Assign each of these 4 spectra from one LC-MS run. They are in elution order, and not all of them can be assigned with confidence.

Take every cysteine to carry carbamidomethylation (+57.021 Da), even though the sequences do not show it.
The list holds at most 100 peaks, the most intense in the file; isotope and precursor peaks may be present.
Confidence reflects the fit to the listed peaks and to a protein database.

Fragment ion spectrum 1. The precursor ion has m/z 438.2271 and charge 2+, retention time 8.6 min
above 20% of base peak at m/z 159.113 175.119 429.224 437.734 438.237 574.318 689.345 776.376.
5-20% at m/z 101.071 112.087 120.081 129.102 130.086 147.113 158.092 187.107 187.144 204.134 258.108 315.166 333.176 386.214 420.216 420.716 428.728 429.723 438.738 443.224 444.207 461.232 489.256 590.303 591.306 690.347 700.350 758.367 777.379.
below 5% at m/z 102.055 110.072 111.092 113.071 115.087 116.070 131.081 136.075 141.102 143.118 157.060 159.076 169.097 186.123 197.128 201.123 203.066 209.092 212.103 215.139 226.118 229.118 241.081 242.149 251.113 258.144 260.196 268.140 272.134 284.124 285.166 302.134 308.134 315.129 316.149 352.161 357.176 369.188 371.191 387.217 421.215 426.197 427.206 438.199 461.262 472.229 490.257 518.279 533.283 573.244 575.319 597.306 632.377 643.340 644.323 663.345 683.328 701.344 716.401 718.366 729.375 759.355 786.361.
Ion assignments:
101.071	imm. Q
129.102	y1-18
130.086	y1-17
147.113	y1
159.113	a2
169.097	b2-18
186.123	y2-18
187.107	b2
201.123	int. DL-28
203.066	int. SD
204.134	y2
229.118	int. DL
242.149	int. LQ
258.108	int. QQ[+0.9840]
284.124	b3-18
302.134	b3
315.129	int. QQ[+0.9840]G
315.166	y3-18
316.149	y3-17
333.176	y3
357.176	int. DLQ
371.191	int. LQQ[+0.9840]
429.224	p-18^2
429.723	p-18^2 isotope
443.224	y4-18
444.207	y4-17
461.232	y4
574.318	y5
575.319	y5 isotope
689.345	y6
690.347	y6 isotope
758.367	y7-18
759.355	y7-17
776.376	y7
777.379	y7 isotope
Top candidate: VSDLQQ[+0.9840]GK
Confidence in the match: high
Matched intensity: 46%
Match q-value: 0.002
Protein's organism: Homo sapiens

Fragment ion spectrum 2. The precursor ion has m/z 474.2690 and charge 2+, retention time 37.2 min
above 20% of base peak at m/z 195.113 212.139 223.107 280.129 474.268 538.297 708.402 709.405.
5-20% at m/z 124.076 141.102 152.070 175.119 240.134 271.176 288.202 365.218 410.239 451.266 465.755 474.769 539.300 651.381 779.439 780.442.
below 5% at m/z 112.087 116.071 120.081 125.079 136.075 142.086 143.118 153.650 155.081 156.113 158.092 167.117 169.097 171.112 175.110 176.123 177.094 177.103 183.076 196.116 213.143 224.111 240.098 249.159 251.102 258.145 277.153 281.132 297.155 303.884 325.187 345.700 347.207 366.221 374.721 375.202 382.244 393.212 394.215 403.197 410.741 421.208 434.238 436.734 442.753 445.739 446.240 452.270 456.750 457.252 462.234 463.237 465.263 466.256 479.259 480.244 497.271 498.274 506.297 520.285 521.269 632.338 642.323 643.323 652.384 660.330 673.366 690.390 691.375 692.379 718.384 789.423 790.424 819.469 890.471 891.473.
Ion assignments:
112.087	imm. R-17
143.118	a2
158.092	y1-17
171.112	b2
175.119	y1
176.123	y1 isotope
240.134	b3-18
258.145	b3
271.176	y2-17
288.202	y2
345.700	y5^2
465.263	p-18^2
465.755	p-17^2
466.256	p-17^2 isotope
474.268	p^2
474.769	p^2 isotope
632.338	a6
642.323	b6-18
643.323	b6-18 isotope
660.330	b6
673.366	y5-17
690.390	y5
Top candidate: LGSW[+31.9898]LAIR
Confidence in the match: very low

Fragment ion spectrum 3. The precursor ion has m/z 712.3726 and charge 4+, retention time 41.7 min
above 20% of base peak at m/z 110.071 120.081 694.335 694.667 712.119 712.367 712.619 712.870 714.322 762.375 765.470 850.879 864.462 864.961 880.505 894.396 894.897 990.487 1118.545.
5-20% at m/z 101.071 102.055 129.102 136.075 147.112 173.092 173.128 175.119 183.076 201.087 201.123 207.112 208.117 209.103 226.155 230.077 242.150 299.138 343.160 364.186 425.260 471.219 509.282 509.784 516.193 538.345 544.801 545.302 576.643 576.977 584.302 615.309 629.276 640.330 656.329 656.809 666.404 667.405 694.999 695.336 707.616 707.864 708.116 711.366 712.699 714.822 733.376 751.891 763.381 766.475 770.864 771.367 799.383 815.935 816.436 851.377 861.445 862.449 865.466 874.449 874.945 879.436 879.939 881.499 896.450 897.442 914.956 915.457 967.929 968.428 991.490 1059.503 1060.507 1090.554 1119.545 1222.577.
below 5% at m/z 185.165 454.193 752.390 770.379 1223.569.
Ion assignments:
101.071	imm. Q
102.055	imm. E
110.071	imm. H
120.081	imm. F
175.119	y1
209.103	int. AH
226.155	int. PK
242.150	int. QI
343.160	int. DVQ
425.260	y3
509.282	y8^2
509.784	y8^2 isotope
538.345	y4
544.801	y9^2
545.302	y9^2 isotope
576.643	y15^3
576.977	y15^3 isotope
615.309	b5
640.330	int. PKELGD
666.404	y5
667.405	y5 isotope
694.335	b18^3
694.667	b18^3 isotope
694.999	b18^3 2nd isotope
695.336	b18^3 3rd isotope
707.616	p-18^4
707.864	p-17^4
708.116	p-17^4 isotope
712.119	p^4
712.367	p^4 isotope
712.619	p^4 2nd isotope
712.870	p^4 3rd isotope
751.891	y13^2
752.390	y13^2 isotope
762.375	b6
763.381	b6 isotope
765.470	y6
766.475	y6 isotope
815.935	y14^2
816.436	y14^2 isotope
861.445	b7
862.449	b7 isotope
864.462	y15^2
864.961	y15^2 isotope
865.466	y15^2 2nd isotope
879.436	b15^2
879.939	b15^2 isotope
880.505	y7
914.956	b16^2
915.457	b16^2 isotope
990.487	b8
991.490	b8 isotope
1090.554	a9
1118.545	b9
1119.545	b9 isotope
Top candidate: SRELEFVEQPKELGDAHDVQIHLR via the M+1 peak
Confidence in the match: high
Matched intensity: 66%
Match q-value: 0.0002
Protein's organism: Homo sapiens

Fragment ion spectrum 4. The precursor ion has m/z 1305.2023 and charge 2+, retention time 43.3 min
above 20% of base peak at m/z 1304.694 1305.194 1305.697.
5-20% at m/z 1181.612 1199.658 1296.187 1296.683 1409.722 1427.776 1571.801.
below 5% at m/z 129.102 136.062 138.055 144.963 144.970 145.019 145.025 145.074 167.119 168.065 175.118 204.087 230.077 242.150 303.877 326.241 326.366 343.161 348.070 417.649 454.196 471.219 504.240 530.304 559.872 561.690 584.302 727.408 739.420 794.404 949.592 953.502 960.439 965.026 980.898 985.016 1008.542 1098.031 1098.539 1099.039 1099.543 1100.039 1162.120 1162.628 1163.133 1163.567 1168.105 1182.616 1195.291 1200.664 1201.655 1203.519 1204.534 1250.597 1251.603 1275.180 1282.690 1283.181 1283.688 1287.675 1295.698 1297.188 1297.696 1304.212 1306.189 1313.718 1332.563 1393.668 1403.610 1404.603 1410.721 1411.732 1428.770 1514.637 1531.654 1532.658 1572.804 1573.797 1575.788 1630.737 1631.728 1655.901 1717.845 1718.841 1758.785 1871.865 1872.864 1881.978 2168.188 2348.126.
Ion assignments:
175.118	y1
727.408	b7
739.420	y6
953.502	b9
1162.120	y20^2
1162.628	y20^2 isotope
1163.133	y20^2 2nd isotope
1168.105	b21^2
1181.612	b11
1182.616	b11 isotope
1199.658	y10
1200.664	y10 isotope
1295.698	p-18^2
1296.187	p-17^2
1296.683	p-17^2 isotope
1297.188	p-17^2 2nd isotope
1297.696	p-17^2 3rd isotope
1304.694	p^2
1305.194	p^2 isotope
1305.697	p^2 2nd isotope
1306.189	p^2 3rd isotope
1409.722	b13
1410.721	b13 isotope
1411.732	b13 2nd isotope
1427.776	y12
1428.770	y12 isotope
1881.978	y16
Top candidate: AVDRLTAPELDIDANFKQTHVVR via the M+1 peak
Confidence in the match: fairly high
Matched intensity: 78%
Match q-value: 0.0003
Protein's organism: Homo sapiens

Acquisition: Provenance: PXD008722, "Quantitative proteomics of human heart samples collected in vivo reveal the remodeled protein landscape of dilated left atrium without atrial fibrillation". Species sampled: Homo sapiens. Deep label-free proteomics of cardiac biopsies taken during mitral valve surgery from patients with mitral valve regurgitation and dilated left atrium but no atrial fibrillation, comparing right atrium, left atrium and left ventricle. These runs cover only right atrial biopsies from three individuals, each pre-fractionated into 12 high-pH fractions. The sample: material: right atrium biopsy; clinical group: mitral valve regurgitation; fraction: 9. The digest was prepared with trypsin. These are HCD spectra acquired on Q Exactive.